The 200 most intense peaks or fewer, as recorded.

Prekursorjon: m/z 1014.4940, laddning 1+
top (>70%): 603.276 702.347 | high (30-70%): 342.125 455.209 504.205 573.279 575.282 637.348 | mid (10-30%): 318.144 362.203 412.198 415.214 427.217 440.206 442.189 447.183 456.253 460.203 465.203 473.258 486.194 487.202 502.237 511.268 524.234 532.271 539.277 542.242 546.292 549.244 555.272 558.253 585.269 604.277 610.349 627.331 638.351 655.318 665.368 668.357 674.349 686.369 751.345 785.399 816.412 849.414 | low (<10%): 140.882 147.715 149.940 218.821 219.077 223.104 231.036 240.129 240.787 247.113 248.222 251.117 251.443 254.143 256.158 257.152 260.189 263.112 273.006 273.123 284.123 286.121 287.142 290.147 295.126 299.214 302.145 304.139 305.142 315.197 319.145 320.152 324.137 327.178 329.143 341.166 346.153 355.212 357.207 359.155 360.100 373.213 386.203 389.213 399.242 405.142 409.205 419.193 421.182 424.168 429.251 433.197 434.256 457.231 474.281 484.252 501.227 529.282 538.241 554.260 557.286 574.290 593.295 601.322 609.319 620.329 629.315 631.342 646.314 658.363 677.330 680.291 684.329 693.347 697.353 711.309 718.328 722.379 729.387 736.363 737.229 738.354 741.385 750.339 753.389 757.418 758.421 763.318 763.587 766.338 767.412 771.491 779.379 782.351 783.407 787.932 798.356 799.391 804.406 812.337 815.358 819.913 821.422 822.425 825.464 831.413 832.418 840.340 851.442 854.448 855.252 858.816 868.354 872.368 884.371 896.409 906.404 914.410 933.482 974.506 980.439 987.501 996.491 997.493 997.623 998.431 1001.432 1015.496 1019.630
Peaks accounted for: 219.077 [b2] | 254.143 [b3-64] | 290.147 [a3] | 318.144 [b3] | 319.145 [b3 13C] | 419.193 [a4] | 440.206 [b5-64] | 447.183 [b4] | 486.194 [b5-18] | 504.205 [b5] | 539.277 [b6-64] | 575.282 [a6] | 585.269 [b6-18] | 603.276 [b6] | 604.277 [b6 13C] | 638.351 [b7-64] | 674.349 [a7] | 684.329 [b7-18] | 697.353 [y6] | 702.347 [b7] | 821.422 [a8] | 822.425 [a8 13C] | 831.413 [b8-18] | 832.418 [b8-18 13C] | 849.414 [b8] | 996.491 [parent-18]
Match: M[+15.9949]AVEGVVFF - high, 99%
Mods: oxidation on M1; Formula: C48H71N9O13S; Calculated monoisotopic mass: 1013.4892 Da; Backbone bonds with an ion: 7 of 8; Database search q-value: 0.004; Neutral mass: 1013.487 Da; Order taken from the database: M1-A2

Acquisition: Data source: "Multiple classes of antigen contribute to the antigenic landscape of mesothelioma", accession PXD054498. The biological source of the sample is Homo sapiens. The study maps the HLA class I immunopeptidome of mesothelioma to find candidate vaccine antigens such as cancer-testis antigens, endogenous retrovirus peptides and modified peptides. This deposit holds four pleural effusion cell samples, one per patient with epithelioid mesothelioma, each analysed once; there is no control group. Conditions of this sample: material: pleural effusion cells; clinical group: epithelioid malignant pleural mesothelioma; extract: HLA class I peptides (W6/32 immunoprecipitation). Keep in mind that nobody digested this sample with a protease before measuring it. Measurements were performed with Bruker Daltonics timsTOF series as the instrument.